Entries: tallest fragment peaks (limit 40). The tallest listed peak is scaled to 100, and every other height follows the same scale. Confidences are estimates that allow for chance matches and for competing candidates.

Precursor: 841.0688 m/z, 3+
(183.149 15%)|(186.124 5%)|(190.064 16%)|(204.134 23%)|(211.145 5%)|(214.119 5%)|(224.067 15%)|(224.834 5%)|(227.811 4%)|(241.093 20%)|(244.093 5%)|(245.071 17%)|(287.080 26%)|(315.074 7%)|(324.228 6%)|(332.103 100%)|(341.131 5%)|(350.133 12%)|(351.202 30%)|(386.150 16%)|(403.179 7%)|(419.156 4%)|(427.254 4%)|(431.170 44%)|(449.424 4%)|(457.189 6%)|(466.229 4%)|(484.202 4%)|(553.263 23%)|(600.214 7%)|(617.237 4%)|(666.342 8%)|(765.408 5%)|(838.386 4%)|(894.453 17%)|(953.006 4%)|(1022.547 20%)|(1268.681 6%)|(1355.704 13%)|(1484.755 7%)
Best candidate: (+57.02)-C(+57.02)NVADYASVESFVKEVISDFGK (confidence 75%)
Observed mass: 2520.185 Da
Fragment assignments:
* 332.103 = b2
* 431.170 = b3
* 351.202 = y3
* 553.263 = y5
* 204.134 = y2
* 1022.547 = y9
* 894.453 = y8
* 190.064 = a1
* 1355.704 = y12
* 350.133 = ADY internal
* 666.342 = y6
* 1484.755 = y13
* 315.074 = b2-NH3
* 403.179 = a3
* 600.214 = b5-NH3
* 1268.681 = y11
* 214.119 = NV internal
* 765.408 = y7
* 186.124 = y2-H2O
* 466.229 = y4
* 617.237 = b5
* 484.202 = b4-H2O

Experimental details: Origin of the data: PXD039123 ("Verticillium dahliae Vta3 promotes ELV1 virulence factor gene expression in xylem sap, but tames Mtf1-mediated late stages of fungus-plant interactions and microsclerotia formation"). The sample was taken from Verticillium dahliae JR2. Sample details: strain: JR2; material: mycelium; medium: potato dextrose medium; time: 5 days growth; extract: GFP-Trap pull-down eluate. Peptides were produced with trypsin as the protease. Instrument used: Q Exactive HF. Peaks come from MaxQuant's processed lists, in which most multiply charged fragments are given as 1+.